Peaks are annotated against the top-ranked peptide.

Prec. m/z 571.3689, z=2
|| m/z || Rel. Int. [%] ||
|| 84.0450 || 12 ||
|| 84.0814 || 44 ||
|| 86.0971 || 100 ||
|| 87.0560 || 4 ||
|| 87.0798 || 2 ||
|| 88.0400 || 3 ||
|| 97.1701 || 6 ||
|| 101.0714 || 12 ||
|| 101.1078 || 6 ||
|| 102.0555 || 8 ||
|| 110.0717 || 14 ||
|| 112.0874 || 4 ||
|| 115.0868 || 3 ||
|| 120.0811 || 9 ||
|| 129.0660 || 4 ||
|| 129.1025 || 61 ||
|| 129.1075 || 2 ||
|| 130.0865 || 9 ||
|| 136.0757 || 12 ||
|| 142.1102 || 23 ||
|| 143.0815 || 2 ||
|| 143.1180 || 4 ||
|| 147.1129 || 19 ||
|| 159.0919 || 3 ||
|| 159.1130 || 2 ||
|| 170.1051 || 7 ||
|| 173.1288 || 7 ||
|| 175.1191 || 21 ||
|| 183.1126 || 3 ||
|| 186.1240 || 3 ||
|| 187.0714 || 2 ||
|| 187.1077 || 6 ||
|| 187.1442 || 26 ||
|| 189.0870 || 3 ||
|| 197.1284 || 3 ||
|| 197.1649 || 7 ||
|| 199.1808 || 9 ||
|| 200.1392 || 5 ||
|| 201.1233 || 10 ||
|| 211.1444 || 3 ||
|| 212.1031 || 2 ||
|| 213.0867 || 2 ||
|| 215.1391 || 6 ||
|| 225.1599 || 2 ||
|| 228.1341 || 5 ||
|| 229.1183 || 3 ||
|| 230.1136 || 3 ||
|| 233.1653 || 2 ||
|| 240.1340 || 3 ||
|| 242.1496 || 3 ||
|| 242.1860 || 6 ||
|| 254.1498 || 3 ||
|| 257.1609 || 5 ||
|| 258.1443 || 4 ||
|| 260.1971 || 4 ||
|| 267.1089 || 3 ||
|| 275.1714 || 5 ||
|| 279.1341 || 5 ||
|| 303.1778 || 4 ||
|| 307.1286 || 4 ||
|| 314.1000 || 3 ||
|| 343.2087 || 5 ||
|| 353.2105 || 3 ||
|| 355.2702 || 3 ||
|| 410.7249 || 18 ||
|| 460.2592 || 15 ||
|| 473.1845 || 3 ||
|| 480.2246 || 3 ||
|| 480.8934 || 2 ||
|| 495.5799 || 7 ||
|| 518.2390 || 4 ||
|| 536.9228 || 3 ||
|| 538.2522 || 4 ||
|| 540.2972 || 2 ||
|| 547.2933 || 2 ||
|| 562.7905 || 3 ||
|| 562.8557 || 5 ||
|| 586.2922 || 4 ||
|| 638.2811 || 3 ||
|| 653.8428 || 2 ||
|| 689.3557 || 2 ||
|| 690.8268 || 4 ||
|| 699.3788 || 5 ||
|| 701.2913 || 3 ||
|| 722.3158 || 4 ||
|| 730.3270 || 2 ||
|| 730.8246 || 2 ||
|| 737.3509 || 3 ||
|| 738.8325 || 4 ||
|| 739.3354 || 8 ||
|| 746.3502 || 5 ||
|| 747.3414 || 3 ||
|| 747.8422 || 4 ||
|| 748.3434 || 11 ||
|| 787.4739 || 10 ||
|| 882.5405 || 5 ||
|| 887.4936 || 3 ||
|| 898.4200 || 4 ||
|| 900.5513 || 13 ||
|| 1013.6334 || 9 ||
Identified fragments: [(86.10, "Imm-L/I"), (129.10, "y1-H2O"), (84.08, "Imm-K-NH3"), (147.11, "y1"), (900.55, "y8"), (84.05, "Imm-Q-NH3"), (101.07, "Imm-Q"), (787.47, "y7"), (1013.63, "y9"), (130.09, "y1-NH3"), (242.19, "b2"), (101.11, "a1"), (882.54, "b8"), (562.86, "p-NH3(2+)"), (87.06, "Imm-N"), (260.20, "y2"), (355.27, "b3"), (225.16, "b2-NH3")]
Top candidate: KLITQANLLK
Confidence in the match: near certain
Elemental formula: C52H96N14O14; Monoisotopic mass: 1140.7230 Da; Explained intensity: 43%; Backbone bonds with an ion: 5 of 9; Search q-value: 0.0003; Source protein: EG:BACR25B3.9 protein (Klp3A, Q9XZ29); Measured neutral mass: 1140.723 Da; Stretches of unproven order: T4-L8

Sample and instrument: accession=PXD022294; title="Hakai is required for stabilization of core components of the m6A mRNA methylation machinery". The specimen is from Drosophila melanogaster. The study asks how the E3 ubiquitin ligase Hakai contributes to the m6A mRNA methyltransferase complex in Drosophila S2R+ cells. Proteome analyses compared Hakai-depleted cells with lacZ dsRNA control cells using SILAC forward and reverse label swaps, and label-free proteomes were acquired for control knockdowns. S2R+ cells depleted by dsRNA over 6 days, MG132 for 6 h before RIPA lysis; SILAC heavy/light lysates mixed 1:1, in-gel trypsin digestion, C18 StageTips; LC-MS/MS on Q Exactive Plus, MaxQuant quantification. Conditions of this sample: strain: S2R+; material: cells; genotype: control knockdown (lacZ dsRNA). The protease used was trypsin. Fragmentation: HCD; instrument: Q Exactive Plus.